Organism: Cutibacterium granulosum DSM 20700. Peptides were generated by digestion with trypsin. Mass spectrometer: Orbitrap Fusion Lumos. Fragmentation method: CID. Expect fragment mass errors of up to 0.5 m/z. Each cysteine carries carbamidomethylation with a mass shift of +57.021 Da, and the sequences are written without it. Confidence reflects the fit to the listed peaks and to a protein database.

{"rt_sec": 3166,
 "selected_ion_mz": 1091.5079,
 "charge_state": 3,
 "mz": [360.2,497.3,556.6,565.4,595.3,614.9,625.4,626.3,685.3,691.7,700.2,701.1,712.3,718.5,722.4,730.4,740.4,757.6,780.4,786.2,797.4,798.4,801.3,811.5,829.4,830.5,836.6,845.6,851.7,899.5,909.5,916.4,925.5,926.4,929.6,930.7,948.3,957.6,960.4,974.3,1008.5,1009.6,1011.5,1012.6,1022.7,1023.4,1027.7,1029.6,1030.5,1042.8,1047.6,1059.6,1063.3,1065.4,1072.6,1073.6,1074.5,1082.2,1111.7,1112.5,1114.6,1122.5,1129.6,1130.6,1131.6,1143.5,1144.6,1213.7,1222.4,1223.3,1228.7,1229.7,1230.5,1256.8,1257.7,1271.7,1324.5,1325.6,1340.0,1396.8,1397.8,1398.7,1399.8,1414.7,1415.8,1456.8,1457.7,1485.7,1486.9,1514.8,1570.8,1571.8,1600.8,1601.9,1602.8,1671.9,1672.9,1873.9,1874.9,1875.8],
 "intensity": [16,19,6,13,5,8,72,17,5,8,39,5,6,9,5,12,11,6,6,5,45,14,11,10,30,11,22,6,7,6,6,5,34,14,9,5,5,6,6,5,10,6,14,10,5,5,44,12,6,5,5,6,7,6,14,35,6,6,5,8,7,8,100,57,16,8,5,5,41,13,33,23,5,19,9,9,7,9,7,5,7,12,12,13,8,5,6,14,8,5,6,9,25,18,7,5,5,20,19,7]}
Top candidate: SMTTGDHVSINLSAADTGDGLVGFQGDGAHGQR isolated at M+1
Certainty: 80%
Alternatives: SMTTGDHVSINLSAADTGDGLVGFQ[Deamidated]GDGAHGQR (5%)
Measured neutral mass: 3271.502 Da (M+1 peak)
Fragment ions, assuming the first:
m/z 1129.6: y11
m/z 625.4: y6
m/z 1130.6: y11 13C
m/z 797.4: y8
m/z 1222.4: y25^2
m/z 700.2: y14^2
m/z 925.5: y9
m/z 1228.7: y12
m/z 829.4: b8
m/z 1600.8: b16
m/z 1229.7: y12 13C
m/z 836.6: y17^2
m/z 1873.9: b19
m/z 1874.9: b19 13C
m/z 497.3: y4
m/z 1256.8: b12
m/z 1601.9: b16 13C
m/z 626.3: y6 13C
m/z 360.2: y3
m/z 1011.5: b10-H2O
m/z 798.4: y8 13C
m/z 1072.6: y10
m/z 926.4: y9 13C
m/z 1414.7: b14
m/z 565.4: y11^2
m/z 1399.8: y14 13C
m/z 1398.7: y14
m/z 1029.6: b10
m/z 730.4: b7
m/z 740.4: y7
m/z 830.5: b8 13C
m/z 801.3: b16^2 or a8
m/z 811.5: b8-H2O
m/z 1008.5: y21^2
m/z 1012.6: b10-H2O 13C
m/z 1257.7: b12 13C
m/z 929.6: y19^2
m/z 1271.7: y26^2
m/z 614.9: y12^2
m/z 1143.5: b11
m/z 1112.5: y11-NH3
m/z 1415.8: b14 13C
m/z 851.7: b17^2
m/z 1030.5: b10 13C
m/z 712.3: b7-H2O
m/z 1570.8: y16
m/z 757.6: y15^2
m/z 1456.8: b30^2
m/z 1396.8: b14-H2O
m/z 1672.9: y17 13C
m/z 1022.7: b21^2
m/z 1144.6: b11 13C
m/z 1671.9: y17
m/z 722.4: y7-H2O
m/z 916.4: b9